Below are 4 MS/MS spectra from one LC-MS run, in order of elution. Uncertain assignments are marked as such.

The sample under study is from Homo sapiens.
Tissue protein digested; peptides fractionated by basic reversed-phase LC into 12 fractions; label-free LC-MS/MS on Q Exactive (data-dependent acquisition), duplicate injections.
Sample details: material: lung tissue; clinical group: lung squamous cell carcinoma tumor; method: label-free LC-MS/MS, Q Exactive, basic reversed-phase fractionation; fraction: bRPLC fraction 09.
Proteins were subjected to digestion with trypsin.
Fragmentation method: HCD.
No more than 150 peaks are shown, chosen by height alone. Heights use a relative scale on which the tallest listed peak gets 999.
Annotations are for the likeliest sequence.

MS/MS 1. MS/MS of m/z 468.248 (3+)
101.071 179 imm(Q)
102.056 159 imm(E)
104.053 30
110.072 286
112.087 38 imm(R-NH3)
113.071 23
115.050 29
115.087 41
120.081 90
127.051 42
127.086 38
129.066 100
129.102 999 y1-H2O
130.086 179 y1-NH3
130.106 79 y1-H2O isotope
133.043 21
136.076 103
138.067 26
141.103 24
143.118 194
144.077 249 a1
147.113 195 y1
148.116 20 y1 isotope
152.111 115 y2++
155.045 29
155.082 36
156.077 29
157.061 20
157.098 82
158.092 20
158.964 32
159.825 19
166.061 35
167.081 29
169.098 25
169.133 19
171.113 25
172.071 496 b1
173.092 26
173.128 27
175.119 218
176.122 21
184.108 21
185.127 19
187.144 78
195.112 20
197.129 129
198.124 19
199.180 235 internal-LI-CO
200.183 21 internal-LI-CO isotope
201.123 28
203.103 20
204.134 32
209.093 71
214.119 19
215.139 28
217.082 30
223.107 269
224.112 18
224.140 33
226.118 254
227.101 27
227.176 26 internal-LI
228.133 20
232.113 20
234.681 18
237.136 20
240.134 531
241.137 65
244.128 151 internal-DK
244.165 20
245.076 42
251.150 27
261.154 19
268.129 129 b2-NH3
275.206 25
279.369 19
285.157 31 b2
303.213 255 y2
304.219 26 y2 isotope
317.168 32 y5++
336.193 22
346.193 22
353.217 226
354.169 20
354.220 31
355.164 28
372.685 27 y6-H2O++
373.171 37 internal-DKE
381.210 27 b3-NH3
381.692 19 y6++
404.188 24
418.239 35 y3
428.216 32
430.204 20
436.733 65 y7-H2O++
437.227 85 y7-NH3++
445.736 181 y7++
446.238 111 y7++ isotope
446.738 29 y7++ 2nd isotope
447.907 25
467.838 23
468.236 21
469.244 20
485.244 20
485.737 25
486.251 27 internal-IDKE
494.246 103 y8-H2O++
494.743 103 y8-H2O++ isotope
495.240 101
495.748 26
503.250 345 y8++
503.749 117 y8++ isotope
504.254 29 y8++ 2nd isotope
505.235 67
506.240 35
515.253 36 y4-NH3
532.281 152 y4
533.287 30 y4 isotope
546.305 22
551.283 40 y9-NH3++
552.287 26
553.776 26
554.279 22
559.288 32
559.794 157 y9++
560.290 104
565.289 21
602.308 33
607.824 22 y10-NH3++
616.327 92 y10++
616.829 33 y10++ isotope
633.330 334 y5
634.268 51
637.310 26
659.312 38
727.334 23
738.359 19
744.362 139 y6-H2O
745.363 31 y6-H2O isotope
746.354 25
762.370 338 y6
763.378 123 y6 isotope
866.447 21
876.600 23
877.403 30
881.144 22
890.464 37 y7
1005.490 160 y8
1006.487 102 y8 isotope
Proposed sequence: (+43.01)-QLIDKETNDRK
Est. probability: 0.99
Modified residues: carbamylation on the N-terminus
Formula: C57H99N19O22
Explained intensity: 57%
Protein: Desmoplakin (DSP, P15924)
Species: Homo sapiens

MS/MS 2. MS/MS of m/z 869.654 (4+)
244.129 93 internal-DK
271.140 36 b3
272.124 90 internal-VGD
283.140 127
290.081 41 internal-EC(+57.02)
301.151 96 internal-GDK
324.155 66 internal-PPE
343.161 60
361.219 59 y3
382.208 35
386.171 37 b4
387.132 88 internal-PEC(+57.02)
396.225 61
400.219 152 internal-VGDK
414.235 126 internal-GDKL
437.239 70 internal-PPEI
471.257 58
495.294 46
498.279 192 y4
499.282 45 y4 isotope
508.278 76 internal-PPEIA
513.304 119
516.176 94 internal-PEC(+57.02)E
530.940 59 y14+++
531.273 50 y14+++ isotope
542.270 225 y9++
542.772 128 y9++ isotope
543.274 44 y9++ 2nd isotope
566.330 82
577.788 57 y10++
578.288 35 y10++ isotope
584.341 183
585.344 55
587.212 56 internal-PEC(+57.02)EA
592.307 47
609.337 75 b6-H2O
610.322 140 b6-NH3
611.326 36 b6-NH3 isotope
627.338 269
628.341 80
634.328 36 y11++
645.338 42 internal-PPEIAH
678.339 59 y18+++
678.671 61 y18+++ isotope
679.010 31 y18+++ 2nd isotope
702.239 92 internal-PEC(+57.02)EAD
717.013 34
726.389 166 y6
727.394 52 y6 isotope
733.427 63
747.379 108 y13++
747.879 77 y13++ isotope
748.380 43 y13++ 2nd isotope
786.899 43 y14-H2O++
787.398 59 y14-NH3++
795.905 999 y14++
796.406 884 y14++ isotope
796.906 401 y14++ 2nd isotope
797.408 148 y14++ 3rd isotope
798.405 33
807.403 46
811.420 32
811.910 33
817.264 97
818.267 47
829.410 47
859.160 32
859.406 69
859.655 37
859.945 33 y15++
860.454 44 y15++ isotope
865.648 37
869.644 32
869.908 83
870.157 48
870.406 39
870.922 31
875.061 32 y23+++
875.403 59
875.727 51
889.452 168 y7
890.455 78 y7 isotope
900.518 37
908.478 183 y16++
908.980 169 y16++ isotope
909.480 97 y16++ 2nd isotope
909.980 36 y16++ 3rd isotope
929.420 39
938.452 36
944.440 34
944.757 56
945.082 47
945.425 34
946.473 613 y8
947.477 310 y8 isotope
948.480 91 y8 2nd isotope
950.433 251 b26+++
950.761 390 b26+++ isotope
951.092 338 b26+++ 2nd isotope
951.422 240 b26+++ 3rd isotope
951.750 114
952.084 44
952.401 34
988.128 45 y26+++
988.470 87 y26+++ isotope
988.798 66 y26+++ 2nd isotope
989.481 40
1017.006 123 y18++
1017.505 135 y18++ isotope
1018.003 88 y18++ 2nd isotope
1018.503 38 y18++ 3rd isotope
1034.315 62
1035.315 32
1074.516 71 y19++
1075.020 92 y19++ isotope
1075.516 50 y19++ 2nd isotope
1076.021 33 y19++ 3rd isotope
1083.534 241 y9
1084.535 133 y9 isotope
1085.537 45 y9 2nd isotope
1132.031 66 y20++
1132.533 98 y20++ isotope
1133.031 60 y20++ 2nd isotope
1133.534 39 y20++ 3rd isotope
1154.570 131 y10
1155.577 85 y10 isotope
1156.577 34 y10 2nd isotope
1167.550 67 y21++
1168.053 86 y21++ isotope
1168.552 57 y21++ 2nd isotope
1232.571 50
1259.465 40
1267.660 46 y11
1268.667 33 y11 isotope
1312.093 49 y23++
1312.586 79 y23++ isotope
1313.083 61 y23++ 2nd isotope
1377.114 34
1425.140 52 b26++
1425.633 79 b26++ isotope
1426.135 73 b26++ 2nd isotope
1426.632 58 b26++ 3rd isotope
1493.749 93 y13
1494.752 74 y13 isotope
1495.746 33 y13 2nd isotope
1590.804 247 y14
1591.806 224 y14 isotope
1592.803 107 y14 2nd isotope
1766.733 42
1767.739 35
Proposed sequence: (+43.01)-AVGDKLPEC(+57.02)EADDGC(+57.02)PKPPEIAHGYVEHSVR
Est. probability: 0.99
Modified residues: carbamylation on the N-terminus, carbamidomethylation on C9 and carbamidomethylation on C15
Formula: C147H227N43O51S2
Explained intensity: 80%
Protein: Haptoglobin (HP, P00738)
Species: Homo sapiens

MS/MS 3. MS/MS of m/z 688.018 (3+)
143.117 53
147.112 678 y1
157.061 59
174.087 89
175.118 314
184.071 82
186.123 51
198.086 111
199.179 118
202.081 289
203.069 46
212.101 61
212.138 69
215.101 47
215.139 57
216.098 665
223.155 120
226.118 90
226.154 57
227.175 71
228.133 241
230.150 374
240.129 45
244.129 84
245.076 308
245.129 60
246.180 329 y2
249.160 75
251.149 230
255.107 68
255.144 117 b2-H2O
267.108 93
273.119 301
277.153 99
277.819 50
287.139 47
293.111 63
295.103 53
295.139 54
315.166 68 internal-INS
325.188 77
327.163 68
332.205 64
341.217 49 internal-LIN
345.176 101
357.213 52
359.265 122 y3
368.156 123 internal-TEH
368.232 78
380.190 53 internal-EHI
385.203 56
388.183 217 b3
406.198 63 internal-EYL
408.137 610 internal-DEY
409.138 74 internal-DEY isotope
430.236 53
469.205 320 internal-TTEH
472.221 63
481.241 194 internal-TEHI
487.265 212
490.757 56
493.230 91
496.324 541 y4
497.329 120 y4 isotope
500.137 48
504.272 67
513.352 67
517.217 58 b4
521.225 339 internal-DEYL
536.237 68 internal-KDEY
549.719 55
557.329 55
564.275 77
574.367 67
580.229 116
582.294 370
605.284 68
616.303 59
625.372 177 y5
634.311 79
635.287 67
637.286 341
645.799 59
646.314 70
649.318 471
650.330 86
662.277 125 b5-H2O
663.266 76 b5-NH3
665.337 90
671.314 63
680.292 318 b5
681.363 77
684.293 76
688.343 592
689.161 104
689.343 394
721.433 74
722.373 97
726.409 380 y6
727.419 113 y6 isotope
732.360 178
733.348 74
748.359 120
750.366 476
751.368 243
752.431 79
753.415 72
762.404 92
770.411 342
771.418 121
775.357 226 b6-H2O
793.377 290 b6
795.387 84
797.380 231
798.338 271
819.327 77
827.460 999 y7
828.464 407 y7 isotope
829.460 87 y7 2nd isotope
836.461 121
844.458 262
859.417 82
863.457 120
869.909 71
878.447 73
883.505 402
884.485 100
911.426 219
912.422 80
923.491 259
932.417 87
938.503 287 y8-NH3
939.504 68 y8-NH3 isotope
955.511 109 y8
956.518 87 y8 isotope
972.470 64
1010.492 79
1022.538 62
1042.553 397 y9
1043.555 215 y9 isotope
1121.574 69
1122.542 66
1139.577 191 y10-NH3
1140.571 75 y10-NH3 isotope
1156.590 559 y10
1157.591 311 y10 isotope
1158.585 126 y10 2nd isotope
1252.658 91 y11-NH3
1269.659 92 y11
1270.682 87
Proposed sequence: (+43.01)-TKDEYLINSQTTEHIVK
Est. probability: 0.99
Modified residues: carbamylation on the N-terminus
Formula: C89H144N24O32
Explained intensity: 41%
Protein: Isoleucine--tRNA ligase, mitochondrial (IARS2, Q9NSE4)
Species: Homo sapiens

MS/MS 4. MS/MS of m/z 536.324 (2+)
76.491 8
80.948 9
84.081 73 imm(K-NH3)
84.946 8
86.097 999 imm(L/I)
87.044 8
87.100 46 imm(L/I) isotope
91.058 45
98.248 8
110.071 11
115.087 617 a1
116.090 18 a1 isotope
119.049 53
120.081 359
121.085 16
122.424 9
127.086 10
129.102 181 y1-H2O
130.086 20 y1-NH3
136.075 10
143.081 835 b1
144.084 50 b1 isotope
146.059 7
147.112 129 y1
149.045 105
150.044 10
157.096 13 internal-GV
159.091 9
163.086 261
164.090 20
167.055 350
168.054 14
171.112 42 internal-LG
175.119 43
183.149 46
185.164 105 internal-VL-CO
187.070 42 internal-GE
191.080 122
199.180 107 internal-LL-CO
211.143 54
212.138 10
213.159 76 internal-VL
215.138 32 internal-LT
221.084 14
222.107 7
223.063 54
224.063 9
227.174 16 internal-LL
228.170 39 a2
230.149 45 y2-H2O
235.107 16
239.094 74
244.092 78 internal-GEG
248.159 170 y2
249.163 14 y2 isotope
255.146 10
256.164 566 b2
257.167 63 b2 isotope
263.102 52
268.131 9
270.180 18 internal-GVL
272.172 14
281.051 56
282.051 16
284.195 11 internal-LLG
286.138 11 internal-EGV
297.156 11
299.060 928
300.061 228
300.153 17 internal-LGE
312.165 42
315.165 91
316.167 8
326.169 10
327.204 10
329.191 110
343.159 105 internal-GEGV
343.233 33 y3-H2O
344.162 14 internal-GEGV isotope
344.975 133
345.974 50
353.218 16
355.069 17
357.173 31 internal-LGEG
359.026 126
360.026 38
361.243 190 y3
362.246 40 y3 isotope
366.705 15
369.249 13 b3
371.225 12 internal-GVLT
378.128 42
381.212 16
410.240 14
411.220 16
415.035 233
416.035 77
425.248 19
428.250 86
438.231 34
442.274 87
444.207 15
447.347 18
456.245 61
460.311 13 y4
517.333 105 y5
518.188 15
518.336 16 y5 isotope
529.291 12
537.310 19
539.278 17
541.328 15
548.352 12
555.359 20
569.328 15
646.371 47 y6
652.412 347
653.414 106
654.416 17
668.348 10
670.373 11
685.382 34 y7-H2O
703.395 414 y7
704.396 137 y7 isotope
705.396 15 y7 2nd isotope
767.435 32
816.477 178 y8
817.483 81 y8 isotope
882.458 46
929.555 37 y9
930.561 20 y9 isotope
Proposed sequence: (+43.01)-VLLGEGVLTK
Est. probability: 0.50
Other possibilities: (+43.01)-VLIGEGVLTK (0.50)
The sequence fits with Ile and with Leu.